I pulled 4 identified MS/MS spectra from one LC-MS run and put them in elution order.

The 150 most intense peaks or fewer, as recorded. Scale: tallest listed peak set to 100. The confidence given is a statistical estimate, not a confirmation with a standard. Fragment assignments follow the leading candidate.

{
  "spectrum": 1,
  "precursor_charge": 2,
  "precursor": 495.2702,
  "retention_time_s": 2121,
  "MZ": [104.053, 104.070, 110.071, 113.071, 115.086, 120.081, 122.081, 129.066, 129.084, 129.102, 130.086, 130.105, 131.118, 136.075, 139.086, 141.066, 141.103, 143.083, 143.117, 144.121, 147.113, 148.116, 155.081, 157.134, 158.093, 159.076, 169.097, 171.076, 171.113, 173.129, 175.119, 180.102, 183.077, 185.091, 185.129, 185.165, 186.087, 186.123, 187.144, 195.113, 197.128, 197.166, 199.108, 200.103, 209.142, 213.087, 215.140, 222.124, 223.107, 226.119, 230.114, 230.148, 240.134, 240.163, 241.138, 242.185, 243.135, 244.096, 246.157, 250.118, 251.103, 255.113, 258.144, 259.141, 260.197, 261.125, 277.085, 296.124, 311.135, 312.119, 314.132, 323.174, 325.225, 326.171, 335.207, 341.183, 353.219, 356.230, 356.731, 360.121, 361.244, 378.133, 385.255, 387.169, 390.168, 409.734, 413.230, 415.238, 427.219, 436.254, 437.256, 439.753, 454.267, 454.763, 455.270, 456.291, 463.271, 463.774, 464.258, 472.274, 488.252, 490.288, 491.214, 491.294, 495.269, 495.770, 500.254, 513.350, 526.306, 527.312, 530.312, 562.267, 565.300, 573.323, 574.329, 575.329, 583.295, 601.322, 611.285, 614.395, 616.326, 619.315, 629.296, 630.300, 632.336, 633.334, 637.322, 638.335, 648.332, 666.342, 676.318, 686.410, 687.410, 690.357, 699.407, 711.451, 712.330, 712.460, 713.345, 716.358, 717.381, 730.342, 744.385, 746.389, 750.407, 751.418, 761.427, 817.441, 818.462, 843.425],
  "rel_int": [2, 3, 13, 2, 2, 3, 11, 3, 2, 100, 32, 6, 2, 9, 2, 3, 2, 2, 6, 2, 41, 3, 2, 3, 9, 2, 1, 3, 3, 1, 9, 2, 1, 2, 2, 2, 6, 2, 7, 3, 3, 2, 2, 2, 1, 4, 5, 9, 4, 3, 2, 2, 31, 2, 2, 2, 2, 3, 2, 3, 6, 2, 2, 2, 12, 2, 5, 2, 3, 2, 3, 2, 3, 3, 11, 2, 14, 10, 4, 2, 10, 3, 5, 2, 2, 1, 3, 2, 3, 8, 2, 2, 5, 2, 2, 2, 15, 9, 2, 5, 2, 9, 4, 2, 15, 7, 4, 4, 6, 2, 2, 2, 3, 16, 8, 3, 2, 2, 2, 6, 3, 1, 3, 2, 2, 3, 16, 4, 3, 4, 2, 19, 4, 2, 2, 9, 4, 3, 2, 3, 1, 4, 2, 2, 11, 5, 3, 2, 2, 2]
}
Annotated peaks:
y1 +K	147.113
y2 +L	260.197
y3 +T	361.244
y4 +E	490.288
y5 +M(ox)	637.322
y6 +L	750.407
y7++ +K	439.753
b2 +(pyro)-QK	240.134
b3 +L	353.219
b4 +M(ox)	500.254
b5 +E	629.296
b6 +T	730.342
b7 +L	843.425
y1-H2O	129.102
y1-NH3	130.086
y2-H2O	242.185
y4-H2O	472.274
y5-CH4SO	573.323
y5-H2O	619.315
y6-CH4SO	686.410
b2-H2O	222.124
b2-NH3	223.107
b3-H2O	335.207
b4-CH4SO	436.254
b5-CH4SO	565.300
b5-H2O	611.285
b6-CH4SO	666.342
b6-H2O	712.330
a3	325.225
prec-CH4SO++	463.271
prec++	495.269
M(ox)ET-H2O internal	360.121
M(ox)ET internal	378.133
LM(ox)E internal	390.168
LM(ox)ET internal	491.214
Imm-M	104.053
y1-H2O M+1	130.105
y1 M+1	148.116
b2 M+1	241.138
b4-CH4SO M+1	437.256
prec-CH4SO++ M+1	463.774
y4 M+1	491.294
prec++ M+1	495.770
y5-CH4SO M+1	574.329
y5-CH4SO M+2	575.329
b5 M+1	630.300
y6-CH4SO M+1	687.410
Likeliest peptide: (pyro)-QKLM(ox)ETLK
Estimated probability: 0.99
Modifications: cyclisation to pyroglutamate on the N-terminus and oxidation on M4 | Theoretical neutral mass: 988.5263 Da | Precursor mass error: -0.5 ppm

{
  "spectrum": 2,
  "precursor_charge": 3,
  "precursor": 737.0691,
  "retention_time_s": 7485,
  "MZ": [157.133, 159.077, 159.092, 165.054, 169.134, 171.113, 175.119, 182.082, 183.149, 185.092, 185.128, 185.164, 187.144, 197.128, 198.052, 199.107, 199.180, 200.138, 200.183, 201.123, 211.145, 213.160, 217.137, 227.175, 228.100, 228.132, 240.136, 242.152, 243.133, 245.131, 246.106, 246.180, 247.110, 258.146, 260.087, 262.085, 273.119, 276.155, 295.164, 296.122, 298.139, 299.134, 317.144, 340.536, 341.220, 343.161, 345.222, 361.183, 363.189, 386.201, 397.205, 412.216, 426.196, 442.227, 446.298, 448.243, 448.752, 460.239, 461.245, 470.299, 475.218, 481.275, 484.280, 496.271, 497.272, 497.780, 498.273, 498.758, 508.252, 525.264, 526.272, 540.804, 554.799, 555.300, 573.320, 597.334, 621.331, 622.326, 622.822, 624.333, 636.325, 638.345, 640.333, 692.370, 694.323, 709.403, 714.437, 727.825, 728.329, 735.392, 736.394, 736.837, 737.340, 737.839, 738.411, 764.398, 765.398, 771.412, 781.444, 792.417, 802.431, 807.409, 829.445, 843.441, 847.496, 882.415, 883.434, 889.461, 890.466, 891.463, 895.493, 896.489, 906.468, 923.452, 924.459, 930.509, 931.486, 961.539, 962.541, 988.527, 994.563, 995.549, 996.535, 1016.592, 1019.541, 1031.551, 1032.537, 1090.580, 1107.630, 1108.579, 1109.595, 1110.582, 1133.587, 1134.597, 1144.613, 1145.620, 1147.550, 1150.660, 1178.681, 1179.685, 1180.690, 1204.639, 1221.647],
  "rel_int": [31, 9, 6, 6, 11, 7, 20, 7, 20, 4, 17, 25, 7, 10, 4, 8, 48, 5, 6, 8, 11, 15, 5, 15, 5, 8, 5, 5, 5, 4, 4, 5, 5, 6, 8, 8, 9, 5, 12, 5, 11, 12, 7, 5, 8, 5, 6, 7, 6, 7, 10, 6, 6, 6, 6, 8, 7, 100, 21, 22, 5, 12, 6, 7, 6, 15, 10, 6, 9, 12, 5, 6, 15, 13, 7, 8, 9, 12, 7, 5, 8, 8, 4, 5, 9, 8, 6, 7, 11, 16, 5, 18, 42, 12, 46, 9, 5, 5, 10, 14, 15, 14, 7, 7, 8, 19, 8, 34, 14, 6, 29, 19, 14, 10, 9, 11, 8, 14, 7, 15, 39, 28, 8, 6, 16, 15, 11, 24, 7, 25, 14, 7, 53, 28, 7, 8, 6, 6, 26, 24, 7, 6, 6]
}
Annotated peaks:
y2 +EK	276.155
y3 +S	363.189
y4 +P	460.239
y5 +I	573.320
y8 +GTA	802.431
y9 +S	889.461
y10 +V	988.527
b2 +LI	227.175
b8	847.496
b9 +N	961.539
b9++	481.275
b10 +M(ox)	1108.579
b10++	554.799
b11 +I	1221.647
y2-H2O	258.146
y4-H2O	442.227
b10-H2O	1090.580
b11-NH3	1204.639
a2	199.180
SGT internal	246.106
SGTA internal	317.144
a2 M+1	200.183
y4 M+1	461.245
b10++ M+1	555.300
y9 M+1	890.466
y9 M+2	891.463
b9 M+1	962.541
Likeliest peptide: LIGLEHALNM(ox)IVSGTAIPSEK
Estimated probability: 0.99
Modifications: oxidation on M10 | Theoretical neutral mass: 2208.1824 Da | Precursor mass error: +1.4 ppm

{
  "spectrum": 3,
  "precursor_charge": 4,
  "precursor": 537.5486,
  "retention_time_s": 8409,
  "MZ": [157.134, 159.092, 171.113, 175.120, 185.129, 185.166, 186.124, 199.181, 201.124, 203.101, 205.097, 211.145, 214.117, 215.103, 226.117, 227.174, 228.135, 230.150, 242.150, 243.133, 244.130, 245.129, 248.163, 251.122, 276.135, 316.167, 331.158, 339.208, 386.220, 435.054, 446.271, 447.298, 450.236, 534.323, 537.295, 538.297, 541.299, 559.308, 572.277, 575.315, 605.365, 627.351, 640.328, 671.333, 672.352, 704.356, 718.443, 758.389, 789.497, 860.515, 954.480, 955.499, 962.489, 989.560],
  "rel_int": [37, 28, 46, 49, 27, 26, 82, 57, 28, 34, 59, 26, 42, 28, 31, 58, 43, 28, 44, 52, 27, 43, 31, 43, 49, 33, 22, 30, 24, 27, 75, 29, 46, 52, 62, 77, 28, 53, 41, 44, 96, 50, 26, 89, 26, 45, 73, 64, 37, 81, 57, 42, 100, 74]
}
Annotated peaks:
y4	447.298
y5 +S	534.323
y6 +A	605.365
y7 +L	718.443
y8 +A	789.497
y9 +A	860.515
y10 +E	989.560
b2 +NV	214.117
b5 +DKD	572.277
b6 +V	671.333
b8-H2O++	450.236
a2	186.124
GAL internal	242.150
FGA internal	276.135
ASAT internal	331.158
Likeliest peptide: NVDKDVVFGALEAALASATKK
Estimated probability: 0.99
Modifications: none | Theoretical neutral mass: 2146.1634 Da | Precursor mass error: +0.9 ppm

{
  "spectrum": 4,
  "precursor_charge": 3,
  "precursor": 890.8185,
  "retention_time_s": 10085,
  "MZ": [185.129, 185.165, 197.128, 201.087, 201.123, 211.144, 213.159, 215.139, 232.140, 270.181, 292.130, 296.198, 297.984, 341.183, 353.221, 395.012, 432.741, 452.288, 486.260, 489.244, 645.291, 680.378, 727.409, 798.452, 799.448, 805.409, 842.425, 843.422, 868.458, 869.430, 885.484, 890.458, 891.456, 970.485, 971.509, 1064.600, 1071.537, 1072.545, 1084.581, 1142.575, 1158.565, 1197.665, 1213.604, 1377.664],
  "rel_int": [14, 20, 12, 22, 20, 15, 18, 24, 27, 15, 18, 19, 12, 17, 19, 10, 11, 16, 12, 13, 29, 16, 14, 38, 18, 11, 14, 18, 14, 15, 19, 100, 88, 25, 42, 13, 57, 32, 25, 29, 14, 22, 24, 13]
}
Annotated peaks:
y2 +GR	232.140
y5 +AAD	489.244
y8 +PIV	798.452
y9 +S	885.484
y11 +GE	1071.537
y12 +A	1142.575
y13 +A	1213.604
b2 +VL	213.159
b3 +G	270.181
y9-NH3	868.458
b4-H2O	353.221
b5-H2O	452.288
a2	185.165
y8 M+1	799.448
y11 M+1	1072.545
Likeliest peptide: VLGTVDALLLAEVYAAGESPIVAADGR
Estimated probability: 0.90
Modifications: none | Theoretical neutral mass: 2669.4276 Da | Precursor mass error: +2.3 ppm

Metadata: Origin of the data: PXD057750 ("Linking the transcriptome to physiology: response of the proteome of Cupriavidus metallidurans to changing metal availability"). Origin (species): Cupriavidus metallidurans CH34. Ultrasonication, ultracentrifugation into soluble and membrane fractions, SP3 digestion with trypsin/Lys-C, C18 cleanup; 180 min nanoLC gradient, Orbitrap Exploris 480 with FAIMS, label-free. Recorded for this sample: medium: Tris-buffered mineral salt medium with sodium gluconate. Proteolysis: trypsin. Instrument used: Orbitrap Exploris 480. Fragmentation used: HCD.